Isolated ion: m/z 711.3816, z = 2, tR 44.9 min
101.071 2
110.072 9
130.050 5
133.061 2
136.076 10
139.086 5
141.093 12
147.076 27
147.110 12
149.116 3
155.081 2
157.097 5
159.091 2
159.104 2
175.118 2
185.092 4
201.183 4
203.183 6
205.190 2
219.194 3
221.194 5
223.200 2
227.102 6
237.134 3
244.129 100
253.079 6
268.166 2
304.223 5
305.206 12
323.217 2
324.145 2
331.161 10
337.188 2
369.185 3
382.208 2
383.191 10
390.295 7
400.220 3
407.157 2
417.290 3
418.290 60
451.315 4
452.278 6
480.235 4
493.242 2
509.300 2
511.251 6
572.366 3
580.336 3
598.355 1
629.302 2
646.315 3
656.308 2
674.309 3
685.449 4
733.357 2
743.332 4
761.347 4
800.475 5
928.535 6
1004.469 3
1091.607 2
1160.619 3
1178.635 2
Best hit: [iTRAQ8plex]-LPGLDQYSPQ
Confidence: almost certain, 99%
Modified residues: an iTRAQ 8-plex tag on the N-terminus; Formula: C57[13C]7H100N15[15N]O20; Calculated monoisotopic mass: 1420.7505 Da; Bond coverage: 8 of 9; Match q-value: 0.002; Source protein: Endothelin-converting enzyme 1 (C7M84_021305, A0A3R7LPK0); Neutral mass: 1420.749 Da; Residues whose order the peaks leave open: P2-G3
Ion assignments:
y2 244.129
b1 418.290
y1 147.076
int. PGLD 383.191
Y immonium 136.076
y3 331.161
a1 390.295
int. PGLDQ 511.251
y2-NH3 227.102
b6 928.535
int. SP-CO 157.097
b5 800.475
y1-NH3 130.050
int. SP 185.092
b4 685.449
int. PGLDQY 674.309
b3 572.366
b8-H2O 1160.619
y9 1004.469
int. PGL 268.166
b7 1091.607
b8 1178.635
int. PG 155.081
Q immonium 101.071
int. DQY 407.157

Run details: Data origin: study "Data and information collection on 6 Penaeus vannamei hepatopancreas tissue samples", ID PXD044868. Taxonomy: Penaeus vannamei. The proteins had been digested by trypsin. Instrument used: Q Exactive HF.